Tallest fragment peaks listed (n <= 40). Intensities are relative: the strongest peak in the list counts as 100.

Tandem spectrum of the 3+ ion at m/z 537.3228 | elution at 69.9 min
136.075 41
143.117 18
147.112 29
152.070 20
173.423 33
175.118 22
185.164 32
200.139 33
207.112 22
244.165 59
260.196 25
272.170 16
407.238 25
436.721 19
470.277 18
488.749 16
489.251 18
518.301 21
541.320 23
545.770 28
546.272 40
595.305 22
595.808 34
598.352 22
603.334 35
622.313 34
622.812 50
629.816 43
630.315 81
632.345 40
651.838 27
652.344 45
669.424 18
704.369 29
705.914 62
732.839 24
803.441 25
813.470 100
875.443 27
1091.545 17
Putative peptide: AKVELKQPIVDEIK (90%)
Modifications: none; Precursor mass error: +0.9 ppm; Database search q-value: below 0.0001; Measured neutral mass: 1608.947 Da; Residues the ladder does not order: A1-K2, V3-K6, P8-I9, V10-E12
Assignments:
136.075 41 ?
143.117 18 ?
147.112 29 y1
152.070 20 ?
173.423 33 ?
175.118 22 ?
185.164 32 ?
200.139 33 b2
207.112 22 ?
244.165 59 ?
260.196 25 y2
272.170 16 ?
407.238 25 y7++
436.721 19 ?
470.277 18 ?
488.749 16 ?
489.251 18 ?
518.301 21 ?
541.320 23 ?
545.770 28 ?
546.272 40 ?
595.305 22 ?
595.808 34 ?
598.352 22 ?
603.334 35 y5
622.313 34 ?
622.812 50 ?
629.816 43 ?
630.315 81 ?
632.345 40 ?
651.838 27 ?
652.344 45 ?
669.424 18 b6
704.369 29 ?
705.914 62 y12++
732.839 24 ?
803.441 25 ?
813.470 100 y7
875.443 27 ?
1091.545 17 ?

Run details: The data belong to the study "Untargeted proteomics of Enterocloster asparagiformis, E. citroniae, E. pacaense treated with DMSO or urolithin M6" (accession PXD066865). Study of urolithin metabolism by gut Enterocloster species. Cultures of E. asparagiformis, E. citroniae and E. pacaense were treated with urolithin M6 or DMSO vehicle, and untargeted proteomics was used to find proteins induced by the urolithin, leading to a 10-hydroxy urolithin dehydroxylase operon (uxd). Experimental condition: material: cell lysate; treatment: vehicle (DMSO); time: 4 h. Digestion protease: trypsin. MS/MS acquired on Orbitrap Fusion.